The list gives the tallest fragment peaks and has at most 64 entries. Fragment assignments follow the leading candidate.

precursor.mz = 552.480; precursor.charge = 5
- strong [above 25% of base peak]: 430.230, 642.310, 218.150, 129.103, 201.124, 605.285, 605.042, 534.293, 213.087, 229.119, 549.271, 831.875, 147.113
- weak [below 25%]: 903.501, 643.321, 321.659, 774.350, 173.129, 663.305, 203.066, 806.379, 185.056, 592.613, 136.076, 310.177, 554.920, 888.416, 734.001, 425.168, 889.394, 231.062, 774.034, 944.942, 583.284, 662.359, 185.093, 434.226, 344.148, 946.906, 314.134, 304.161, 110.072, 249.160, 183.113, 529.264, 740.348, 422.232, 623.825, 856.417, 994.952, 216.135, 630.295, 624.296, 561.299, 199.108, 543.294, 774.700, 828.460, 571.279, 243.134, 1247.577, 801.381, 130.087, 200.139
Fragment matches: y1-H2O at 129.103; y1-NH3 at 130.087; y1 at 147.113; y5 at 549.271; b16+++ at 571.279; y6 at 662.359; b16++ at 856.417
Leading candidate: RPQPSGSKEDKDGSLEVTGQLGDVMK (low)

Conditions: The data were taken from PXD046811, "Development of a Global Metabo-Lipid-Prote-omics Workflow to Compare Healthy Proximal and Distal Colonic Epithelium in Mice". The biological source of the sample is Mus musculus. The sample: genotype: wild type; health: healthy. Digest: trypsin. Spectra were recorded on Q Exactive HF-X using HCD fragmentation.